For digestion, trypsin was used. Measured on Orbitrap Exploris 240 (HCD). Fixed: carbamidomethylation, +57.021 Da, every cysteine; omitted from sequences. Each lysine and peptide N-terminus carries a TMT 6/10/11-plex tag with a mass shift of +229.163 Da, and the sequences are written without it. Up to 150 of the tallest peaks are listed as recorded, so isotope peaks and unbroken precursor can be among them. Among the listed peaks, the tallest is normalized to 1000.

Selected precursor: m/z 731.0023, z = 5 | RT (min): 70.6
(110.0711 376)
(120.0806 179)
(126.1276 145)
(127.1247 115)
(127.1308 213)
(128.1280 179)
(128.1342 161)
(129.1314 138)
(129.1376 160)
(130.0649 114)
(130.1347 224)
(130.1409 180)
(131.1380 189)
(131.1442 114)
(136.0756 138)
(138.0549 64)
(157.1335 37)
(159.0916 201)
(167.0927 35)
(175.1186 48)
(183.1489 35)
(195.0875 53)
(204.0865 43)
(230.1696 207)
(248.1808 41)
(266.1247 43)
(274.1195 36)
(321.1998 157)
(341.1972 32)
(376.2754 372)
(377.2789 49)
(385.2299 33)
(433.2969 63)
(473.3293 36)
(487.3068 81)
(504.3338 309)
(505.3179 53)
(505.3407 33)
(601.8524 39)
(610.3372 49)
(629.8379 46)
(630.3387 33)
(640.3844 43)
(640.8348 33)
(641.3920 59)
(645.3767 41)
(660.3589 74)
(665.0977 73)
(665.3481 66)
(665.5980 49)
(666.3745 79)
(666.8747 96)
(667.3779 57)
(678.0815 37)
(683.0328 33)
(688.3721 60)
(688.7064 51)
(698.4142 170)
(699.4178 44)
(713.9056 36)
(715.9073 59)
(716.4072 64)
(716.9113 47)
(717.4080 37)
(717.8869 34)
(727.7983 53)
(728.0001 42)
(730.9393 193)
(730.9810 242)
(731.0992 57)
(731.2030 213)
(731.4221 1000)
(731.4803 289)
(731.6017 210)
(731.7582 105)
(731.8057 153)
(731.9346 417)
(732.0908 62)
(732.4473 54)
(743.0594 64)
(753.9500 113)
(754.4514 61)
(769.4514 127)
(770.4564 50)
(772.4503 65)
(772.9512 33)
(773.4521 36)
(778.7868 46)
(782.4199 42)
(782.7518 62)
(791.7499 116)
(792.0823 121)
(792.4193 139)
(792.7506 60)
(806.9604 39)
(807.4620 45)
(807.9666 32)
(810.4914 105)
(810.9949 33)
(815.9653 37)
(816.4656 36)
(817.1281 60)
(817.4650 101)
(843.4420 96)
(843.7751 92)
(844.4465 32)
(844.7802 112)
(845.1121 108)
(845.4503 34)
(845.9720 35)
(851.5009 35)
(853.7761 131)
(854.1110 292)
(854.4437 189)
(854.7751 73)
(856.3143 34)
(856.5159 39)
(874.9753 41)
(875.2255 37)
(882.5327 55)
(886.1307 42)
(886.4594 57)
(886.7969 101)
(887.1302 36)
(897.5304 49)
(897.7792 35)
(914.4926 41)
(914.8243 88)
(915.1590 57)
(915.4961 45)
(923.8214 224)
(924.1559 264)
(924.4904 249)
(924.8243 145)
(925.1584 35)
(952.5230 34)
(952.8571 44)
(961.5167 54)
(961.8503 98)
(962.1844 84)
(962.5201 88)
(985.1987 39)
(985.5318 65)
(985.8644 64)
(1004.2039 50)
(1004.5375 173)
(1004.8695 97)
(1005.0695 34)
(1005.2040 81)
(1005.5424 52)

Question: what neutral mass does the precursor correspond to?
3649.975 Da, i.e. (m/z − 1.00728) × 5.

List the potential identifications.
AVMEALREEGFPIRPHYFWPLLAGHQK, probability 99%

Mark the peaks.
* 110.0711 = imm. H
* 376.2754 = y1
* 504.3338 = y2
* 854.1110 = b19^3+i
* 924.1559 = b21^3+i
* 924.4904 = b21^3+2i
* 923.8214 = b21^3
* 130.1347 = tag reporter
* 127.1308 = tag reporter
* 230.1696 = cleaved tag
* 159.0916 = imm. W
* 854.4437 = b19^3+2i
* 131.1380 = tag reporter
* 130.1409 = tag reporter
* 128.1280 = tag reporter
* 120.0806 = imm. F
* 1004.5375 = b24^3+i
* 698.4142 = y4
* 128.1342 = tag reporter
* 129.1376 = tag reporter
* 321.1998 = y3^2
* 924.8243 = b21^3+3i
* 126.1276 = tag reporter
* 792.4193 = b18^3+2i
* 129.1314 = tag reporter
* 136.0756 = imm. Y
* 853.7761 = b19^3
* 769.4514 = y5
* 792.0823 = b18^3+i
* 791.7499 = b18^3
* 127.1247 = tag reporter
* 131.1442 = tag reporter
* 886.7969 = b20^3+2i
* 961.8503 = b22^3+i
* 1004.8695 = b24^3+2i
* 962.5201 = b22^3+3i
* 962.1844 = b22^3+2i
* 487.3068 = y2-NH3
* 1005.2040 = b24^3+3i
* 660.3589 = b4
* 854.7751 = b19^3+3i
* 985.5318 = b23^3+i
* 985.8644 = b23^3+2i
* 792.7506 = b18^3+3i
* 688.3721 = b16^3
* 641.3920 = y3
* 886.4594 = b20^3+i
* 882.5327 = y6
* 961.5167 = b22^3
* 195.0875 = internal GH
* 688.7064 = b16^3+i
* 1004.2039 = b24^3
* 770.4564 = y5+i
* 610.3372 = b14^3
* 377.2789 = y1+i
* 629.8379 = b9^2
* 699.4178 = y4+i
* 266.1247 = internal HQ
* 886.1307 = b20^3
* 985.1987 = b23^3
* 887.1302 = b20^3+3i
* 167.0927 = internal GH-CO
* 630.3387 = b9^2+i
* 385.2299 = y5^2
* 505.3407 = y2+i
* 341.1972 = y4-NH3^2

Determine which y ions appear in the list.
y1, y2, y3, y4, y5 and y6.

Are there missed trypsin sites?
Total missed: 1 (after R7).

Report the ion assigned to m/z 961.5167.
Identity of m/z 961.5167: b22^3 - the first 22 residues (AVMEALREEGFPIRPHYFWPLL), charge 3+.